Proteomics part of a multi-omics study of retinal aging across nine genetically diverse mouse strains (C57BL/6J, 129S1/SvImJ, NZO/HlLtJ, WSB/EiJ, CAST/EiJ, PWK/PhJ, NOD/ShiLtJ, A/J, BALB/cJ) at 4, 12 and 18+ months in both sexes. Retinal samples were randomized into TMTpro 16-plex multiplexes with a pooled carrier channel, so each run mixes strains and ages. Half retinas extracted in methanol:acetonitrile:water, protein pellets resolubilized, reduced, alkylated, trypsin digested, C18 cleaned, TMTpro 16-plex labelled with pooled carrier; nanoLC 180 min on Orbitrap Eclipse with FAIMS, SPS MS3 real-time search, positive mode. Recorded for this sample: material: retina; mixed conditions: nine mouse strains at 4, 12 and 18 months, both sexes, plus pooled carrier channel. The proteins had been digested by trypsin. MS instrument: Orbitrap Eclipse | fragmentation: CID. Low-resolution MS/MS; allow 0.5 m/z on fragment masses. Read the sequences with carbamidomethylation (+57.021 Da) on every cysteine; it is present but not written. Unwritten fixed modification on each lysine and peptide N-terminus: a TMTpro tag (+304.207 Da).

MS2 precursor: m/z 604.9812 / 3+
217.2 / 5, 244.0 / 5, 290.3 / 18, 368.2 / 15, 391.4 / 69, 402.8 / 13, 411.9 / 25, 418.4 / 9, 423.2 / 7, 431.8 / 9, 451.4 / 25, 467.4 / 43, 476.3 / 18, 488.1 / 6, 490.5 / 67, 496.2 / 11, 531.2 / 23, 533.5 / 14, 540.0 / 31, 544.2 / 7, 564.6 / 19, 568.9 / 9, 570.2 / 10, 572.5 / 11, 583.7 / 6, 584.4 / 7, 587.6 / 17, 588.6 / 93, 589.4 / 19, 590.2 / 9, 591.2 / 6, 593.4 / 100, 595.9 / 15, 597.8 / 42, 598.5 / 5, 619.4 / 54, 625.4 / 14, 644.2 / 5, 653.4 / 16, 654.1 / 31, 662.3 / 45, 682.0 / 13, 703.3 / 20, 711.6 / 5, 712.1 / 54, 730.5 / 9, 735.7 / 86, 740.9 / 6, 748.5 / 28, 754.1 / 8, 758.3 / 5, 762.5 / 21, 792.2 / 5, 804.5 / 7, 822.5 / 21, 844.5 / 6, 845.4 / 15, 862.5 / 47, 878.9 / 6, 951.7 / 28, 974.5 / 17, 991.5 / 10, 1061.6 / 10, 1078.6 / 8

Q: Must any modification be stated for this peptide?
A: No, there is none to report.

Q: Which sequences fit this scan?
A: IGIFSENEEVTDR (99%)

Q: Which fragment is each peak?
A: 290.3: y2; 391.4: y3; 490.5: y4; 619.4: y5; 748.5: y6; 862.5: y7; 431.8: y7 2+; 991.5: y8; 496.2: y8 2+; 1078.6: y9; 540.0: y9 2+; 418.4: b1; 588.6: b3; 735.7: b4; 822.5: b5; 951.7: b6; 476.3: b6 2+; 533.5: b7 2+; 597.8: b8 2+; 662.3: b9 2+; 712.1: b10 2+; 762.5: b11 2+; 730.5: y6-H2O; 844.5: y7-H2O; 974.5: y8-NH3; 1061.6: y9-NH3; 804.5: b5-H2O; 467.4: b6-H2O 2+; 589.4: b3 isotope